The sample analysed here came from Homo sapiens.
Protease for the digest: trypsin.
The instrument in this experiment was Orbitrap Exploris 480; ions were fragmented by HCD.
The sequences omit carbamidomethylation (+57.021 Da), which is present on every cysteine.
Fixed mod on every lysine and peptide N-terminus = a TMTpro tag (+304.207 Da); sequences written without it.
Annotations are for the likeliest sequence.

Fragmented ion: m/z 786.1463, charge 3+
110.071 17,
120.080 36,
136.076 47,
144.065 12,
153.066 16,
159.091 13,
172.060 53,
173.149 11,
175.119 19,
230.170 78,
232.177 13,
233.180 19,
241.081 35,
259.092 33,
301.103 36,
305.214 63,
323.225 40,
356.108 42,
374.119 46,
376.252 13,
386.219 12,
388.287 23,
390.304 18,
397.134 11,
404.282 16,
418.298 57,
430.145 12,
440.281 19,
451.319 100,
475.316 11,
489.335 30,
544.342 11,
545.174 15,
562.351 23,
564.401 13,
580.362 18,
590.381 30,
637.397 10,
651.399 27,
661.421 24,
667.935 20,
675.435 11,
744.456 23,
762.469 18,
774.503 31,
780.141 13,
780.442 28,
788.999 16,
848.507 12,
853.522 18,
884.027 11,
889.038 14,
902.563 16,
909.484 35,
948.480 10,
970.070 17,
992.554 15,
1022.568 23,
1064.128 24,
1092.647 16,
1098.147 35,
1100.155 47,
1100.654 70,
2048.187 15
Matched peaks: [(451.319, "y(1) +K"), (580.362, "y(2) +E"), (651.399, "y(3) +A"), (780.442, "y(4) +E"), (909.484, "y(5) +E"), (1022.568, "y(6) +L"), (848.507, "y(9)++ +LQK"), (884.027, "y(10)++ +A"), (970.070, "y(12)++ +AT"), (418.298, "b(1) +L"), (489.335, "b(2) +A"), (590.381, "b(3) +T"), (661.421, "b(4) +A"), (774.503, "b(5) +L"), (902.563, "b(6) +Q"), (667.935, "b(7)++ +K"), (788.999, "b(9)++ +LE"), (853.522, "b(10)++ +E"), (889.038, "b(11)++ +A"), (562.351, "y(2)-H2O"), (390.304, "a(1)"), (780.141, "precursor-H2O+++"), (675.435, "KLE internal"), (305.214, "cleaved tag")]
Peptide call: LATALQKLEEAEK (confidence 99%)
Modifications: only the fixed ones
Elemental formula: C87[13C]21H185N19[15N]6O31
Calculated mass: 2355.4195 Da
Precursor mass error: -1.0 ppm
Matched intensity: 39%
Backbone bonds with an ion: 12 of 12
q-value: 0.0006
Measured neutral mass: 2355.417 Da
Order taken from the database: none